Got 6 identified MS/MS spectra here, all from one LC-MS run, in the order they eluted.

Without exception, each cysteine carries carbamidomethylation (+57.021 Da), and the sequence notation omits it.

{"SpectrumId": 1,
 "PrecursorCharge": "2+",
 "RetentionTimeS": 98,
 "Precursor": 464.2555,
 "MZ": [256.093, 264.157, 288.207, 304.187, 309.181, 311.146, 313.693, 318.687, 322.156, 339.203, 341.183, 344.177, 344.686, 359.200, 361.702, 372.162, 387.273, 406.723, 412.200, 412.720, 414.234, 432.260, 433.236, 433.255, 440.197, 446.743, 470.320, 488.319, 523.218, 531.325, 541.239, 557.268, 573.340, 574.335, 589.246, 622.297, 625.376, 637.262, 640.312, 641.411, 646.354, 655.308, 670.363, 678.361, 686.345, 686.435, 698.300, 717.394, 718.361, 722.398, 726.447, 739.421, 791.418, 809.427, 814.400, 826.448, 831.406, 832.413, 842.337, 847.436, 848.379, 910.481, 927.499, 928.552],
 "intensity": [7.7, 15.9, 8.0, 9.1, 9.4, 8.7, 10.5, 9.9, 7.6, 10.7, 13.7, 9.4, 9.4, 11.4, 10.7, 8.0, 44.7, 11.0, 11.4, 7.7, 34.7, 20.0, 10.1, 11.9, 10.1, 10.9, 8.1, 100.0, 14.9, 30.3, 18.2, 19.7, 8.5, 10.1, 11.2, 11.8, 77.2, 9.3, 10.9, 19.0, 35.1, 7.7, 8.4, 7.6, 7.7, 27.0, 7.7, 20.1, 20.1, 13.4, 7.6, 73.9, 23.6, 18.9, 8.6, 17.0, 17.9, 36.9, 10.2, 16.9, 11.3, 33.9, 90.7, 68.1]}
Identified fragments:
y2 +IR	288.207
y3 +V	387.273
y4 +T	488.319
y5 +H	625.376
y6 +N	739.421
y7 +S	826.448
b4	440.197
b5 +T	541.239
b6 +V	640.312
y4-H2O	470.320
y5-H2O^2	304.187
y6-NH3	722.398
y6-NH3^2	361.702
y7-NH3	809.427
b5-H2O	523.218
b6-H2O	622.297
p	927.499
Matches: {"TSNHTVIR": 0.99}
PTMs: none
Molecular formula: C38H66N14O13
Precursor mass error: +3.3 ppm

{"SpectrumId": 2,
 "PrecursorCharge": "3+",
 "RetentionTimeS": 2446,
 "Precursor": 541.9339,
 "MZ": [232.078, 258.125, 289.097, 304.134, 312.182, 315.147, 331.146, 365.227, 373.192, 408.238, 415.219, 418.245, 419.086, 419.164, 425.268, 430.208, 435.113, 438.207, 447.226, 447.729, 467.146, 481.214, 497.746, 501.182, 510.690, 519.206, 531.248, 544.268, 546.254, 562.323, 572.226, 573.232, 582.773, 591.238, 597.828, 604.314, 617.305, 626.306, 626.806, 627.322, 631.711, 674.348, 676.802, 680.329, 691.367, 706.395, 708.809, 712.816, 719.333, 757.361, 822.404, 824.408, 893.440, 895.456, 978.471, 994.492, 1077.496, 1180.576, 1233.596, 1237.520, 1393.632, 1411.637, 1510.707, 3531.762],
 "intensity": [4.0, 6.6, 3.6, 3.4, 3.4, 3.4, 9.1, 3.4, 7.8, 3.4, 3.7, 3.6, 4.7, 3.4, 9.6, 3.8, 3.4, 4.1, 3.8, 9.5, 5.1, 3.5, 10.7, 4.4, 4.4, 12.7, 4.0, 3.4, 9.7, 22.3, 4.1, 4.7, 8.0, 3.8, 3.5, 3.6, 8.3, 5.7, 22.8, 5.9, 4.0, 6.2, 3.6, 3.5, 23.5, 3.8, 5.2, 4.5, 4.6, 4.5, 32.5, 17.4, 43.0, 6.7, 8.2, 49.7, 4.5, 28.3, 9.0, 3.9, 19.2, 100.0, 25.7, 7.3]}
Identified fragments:
y2 +HR	312.182
y3 +I	425.268
y4 +H	562.323
y5 +E	691.367
y6 +M	822.404
y7 +A	893.440
y7^2	447.226
y8 +T	994.492
y8^2	497.746
y9 +W	1180.576
y10^2 +A	626.306
y11 +C	1411.637
y12 +V	1510.707
b3 +IVC	373.192
y3-NH3	408.238
y5-NH3	674.348
y10-H2O	1233.596
y10-H2O^2	617.305
y11-H2O	1393.632
int. CA	232.078
int. AW	258.125
int. TAM	304.134
int. VCA	331.146
int. AWTA	430.208
int. CAWT	519.206
Matches: {"IVCAWTAMEHIHR": 0.99}
PTMs: only the fixed ones
Molecular formula: C71H110N22O18S2
Precursor mass error: -0.7 ppm

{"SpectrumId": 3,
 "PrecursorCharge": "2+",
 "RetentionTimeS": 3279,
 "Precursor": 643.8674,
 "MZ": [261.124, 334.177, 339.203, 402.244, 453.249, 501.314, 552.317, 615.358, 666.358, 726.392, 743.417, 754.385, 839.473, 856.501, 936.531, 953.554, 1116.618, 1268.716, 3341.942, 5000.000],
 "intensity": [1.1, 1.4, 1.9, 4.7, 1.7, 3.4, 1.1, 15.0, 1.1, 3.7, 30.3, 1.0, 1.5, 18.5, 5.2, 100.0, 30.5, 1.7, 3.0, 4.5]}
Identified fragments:
y3 +NIR	402.244
y4 +V	501.314
y5 +N	615.358
y6 +Q	743.417
y7 +L	856.501
y8 +P	953.554
y9 +Y	1116.618
b3 +GIY	334.177
y6-NH3	726.392
y7-NH3	839.473
y8-NH3	936.531
int. YP	261.124
int. PLQ	339.203
int. PLQN	453.249
int. PLQNV	552.317
int. PLQNVN	666.358
Matches: {"GIYPLQNVNIR": 0.99}
PTMs: none
Molecular formula: C58H95N17O16
Precursor mass error: +4.6 ppm

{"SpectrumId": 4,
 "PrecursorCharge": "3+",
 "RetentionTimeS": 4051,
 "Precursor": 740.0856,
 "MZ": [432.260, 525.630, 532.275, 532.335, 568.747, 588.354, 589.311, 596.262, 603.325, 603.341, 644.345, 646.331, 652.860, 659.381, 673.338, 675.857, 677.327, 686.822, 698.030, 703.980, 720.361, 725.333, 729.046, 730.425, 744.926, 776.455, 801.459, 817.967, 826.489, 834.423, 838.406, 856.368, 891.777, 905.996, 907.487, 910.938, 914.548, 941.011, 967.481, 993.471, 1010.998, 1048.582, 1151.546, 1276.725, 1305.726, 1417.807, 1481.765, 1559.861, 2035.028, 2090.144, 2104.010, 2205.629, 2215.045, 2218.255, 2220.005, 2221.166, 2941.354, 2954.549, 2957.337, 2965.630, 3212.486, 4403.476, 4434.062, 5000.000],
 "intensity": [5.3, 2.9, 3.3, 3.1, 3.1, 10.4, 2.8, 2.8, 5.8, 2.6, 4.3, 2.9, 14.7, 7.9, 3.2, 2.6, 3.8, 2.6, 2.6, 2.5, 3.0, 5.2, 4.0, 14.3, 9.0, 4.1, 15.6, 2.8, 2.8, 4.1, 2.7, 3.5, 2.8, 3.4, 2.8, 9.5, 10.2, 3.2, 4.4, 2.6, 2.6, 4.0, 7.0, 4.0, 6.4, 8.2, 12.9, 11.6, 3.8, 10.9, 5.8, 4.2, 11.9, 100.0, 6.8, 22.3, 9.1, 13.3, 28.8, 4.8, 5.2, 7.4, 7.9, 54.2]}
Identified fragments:
y4	432.260
y6 +GV	588.354
y7 +A	659.381
y8 +A	730.425
y9 +A	801.459
y10 +L	914.548
y21	2090.144
b8	907.487
b11^2 +GLQ	603.325
b12^2 +V	652.860
b13 +L	1417.807
b14^2 +A	744.926
b15 +A	1559.861
b12-NH3^2	644.345
p	2218.255
Matches: {"KPIASICHGLQVLAAAGVVTGR": 0.90}
PTMs: only the fixed ones
Molecular formula: C97H168N30O27S
Precursor mass error: -3.0 ppm

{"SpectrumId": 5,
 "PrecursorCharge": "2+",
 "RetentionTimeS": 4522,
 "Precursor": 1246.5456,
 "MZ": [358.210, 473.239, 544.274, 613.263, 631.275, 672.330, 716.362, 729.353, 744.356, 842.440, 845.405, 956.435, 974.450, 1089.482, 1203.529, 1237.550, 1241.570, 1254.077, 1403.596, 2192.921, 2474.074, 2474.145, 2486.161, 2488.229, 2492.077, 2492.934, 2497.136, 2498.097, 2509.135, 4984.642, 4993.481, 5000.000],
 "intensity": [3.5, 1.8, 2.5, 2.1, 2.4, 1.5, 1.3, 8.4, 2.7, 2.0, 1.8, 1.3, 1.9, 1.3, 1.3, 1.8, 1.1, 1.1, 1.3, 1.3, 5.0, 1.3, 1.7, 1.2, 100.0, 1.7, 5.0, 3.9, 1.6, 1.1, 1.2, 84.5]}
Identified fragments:
y3 +PNK	358.210
y4 +D	473.239
y5 +A	544.274
y6 +Q	672.330
y7 +G	729.353
y8 +I	842.440
y11 +DDM	1203.529
y20	2192.921
b5	631.275
b6 +L	744.356
b7 +T	845.405
b8 +E	974.450
b9 +D	1089.482
b5-H2O	613.263
b8-H2O	956.435
a6	716.362
p-H2O^2	1237.550
p	2492.077
Matches: {"LWDSELTEDEADDMIGQADPNK": 0.99}
PTMs: none
Molecular formula: C104H158N26O43S
Precursor mass error: +2.8 ppm

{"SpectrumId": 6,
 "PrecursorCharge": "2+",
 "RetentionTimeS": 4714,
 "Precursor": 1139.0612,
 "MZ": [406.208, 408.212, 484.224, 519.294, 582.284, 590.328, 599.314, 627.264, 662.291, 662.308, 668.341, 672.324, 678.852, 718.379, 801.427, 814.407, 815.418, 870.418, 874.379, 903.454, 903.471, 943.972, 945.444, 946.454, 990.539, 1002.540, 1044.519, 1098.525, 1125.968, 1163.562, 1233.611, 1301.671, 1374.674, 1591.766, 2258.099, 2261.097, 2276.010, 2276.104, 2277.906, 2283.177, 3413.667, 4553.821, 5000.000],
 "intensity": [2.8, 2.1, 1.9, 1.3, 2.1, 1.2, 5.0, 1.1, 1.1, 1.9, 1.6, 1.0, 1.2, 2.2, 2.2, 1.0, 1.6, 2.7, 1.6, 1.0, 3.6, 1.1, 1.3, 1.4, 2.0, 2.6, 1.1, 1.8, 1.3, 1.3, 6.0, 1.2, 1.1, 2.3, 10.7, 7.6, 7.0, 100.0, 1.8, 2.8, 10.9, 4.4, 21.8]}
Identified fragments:
y4	406.208
y5 +I	519.294
y6 +A	590.328
y7 +Q	718.379
y9 +GQ	903.471
y10 +V	1002.540
y12 +AC	1233.611
y15 +QMV	1591.766
b6	599.314
b8 +SQ	814.407
b9 +M	945.444
b10 +V	1044.519
b13 +ACV	1374.674
b6-NH3	582.284
b7-H2O	668.341
b11-NH3	1098.525
b9+i	946.454
Matches: {"GSNINISQMVACVGQQAISGSR": 0.99}
PTMs: only the fixed ones
Molecular formula: C91H157N31O33S2
Precursor mass error: +3.4 ppm

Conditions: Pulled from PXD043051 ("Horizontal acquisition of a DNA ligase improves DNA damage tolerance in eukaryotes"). Organism of origin: Adineta vaga. Recorded for this sample: material: whole animal soluble protein extract. Protease used: trypsin. Measured on timsTOF Pro.